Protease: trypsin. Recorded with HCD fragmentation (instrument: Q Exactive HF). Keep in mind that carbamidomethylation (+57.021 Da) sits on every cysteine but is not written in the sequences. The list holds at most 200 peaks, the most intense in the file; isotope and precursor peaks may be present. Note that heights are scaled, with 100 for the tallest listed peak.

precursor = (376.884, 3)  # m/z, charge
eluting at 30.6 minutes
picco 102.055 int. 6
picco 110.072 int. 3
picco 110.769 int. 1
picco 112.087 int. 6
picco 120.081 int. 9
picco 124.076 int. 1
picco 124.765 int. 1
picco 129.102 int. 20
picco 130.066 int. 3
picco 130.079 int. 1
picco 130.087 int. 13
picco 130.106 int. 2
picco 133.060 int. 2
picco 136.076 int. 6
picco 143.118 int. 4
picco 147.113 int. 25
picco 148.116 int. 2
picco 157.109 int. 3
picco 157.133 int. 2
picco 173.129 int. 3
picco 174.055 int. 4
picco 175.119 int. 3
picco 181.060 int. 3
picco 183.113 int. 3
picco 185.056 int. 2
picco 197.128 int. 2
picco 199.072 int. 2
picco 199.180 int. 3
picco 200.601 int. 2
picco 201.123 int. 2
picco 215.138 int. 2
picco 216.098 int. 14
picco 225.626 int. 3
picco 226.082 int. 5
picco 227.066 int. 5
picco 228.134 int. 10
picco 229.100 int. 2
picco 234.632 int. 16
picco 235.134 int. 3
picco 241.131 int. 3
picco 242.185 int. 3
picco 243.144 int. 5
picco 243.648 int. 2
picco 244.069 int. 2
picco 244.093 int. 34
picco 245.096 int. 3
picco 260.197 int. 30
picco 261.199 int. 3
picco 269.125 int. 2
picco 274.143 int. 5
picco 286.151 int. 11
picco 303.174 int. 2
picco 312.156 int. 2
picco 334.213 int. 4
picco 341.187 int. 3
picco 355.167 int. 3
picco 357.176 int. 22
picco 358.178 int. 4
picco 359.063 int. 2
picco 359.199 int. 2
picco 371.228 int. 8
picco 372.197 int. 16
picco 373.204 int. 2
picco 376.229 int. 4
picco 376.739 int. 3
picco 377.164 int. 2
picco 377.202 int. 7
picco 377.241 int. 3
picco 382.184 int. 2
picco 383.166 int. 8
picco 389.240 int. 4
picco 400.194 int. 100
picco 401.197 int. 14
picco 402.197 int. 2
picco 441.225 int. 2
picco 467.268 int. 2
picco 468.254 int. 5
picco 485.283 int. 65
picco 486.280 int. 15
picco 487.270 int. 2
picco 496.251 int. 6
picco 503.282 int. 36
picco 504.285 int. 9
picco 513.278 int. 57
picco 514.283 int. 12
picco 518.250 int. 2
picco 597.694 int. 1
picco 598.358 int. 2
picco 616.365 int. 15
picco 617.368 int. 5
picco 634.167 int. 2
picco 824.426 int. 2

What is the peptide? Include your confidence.
RENILNELK
Certainty: 0.99

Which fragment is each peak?
- 147.113: y1
- 260.197: y2
- 389.240: y3
- 503.282: y4
- 616.365: y5
- 286.151: b2
- 400.194: b3
- 200.601: b3++
- 513.278: b4
- 129.102: y1-H2O
- 130.087: y1-NH3
- 242.185: y2-H2O
- 371.228: y3-H2O
- 598.358: y5-H2O
- 269.125: b2-NH3
- 382.184: b3-H2O
- 383.166: b3-NH3
- 496.251: b4-NH3
- 372.197: a3
- 485.283: a4
- 216.098: int(EN-CO)
- 226.082: int(EN-H2O)
- 228.134: int(NI)
- 244.093: int(EN)
- 357.176: int(ENI)
- 102.055: imm. E
- 112.087: imm. R-NH3
- 148.116: y1 13C
- 245.096: int(EN) 13C
- 261.199: y2 13C
- 358.178: int(ENI) 13C
- 373.204: a3 13C
- 401.197: b3 13C
- 402.197: b3 13C2
- 504.285: y4 13C
- 514.283: b4 13C
- 617.368: y5 13C

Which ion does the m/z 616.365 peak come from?
Peak m/z 616.365 -> y5: the last 5 residues (LNELK), charge 1+.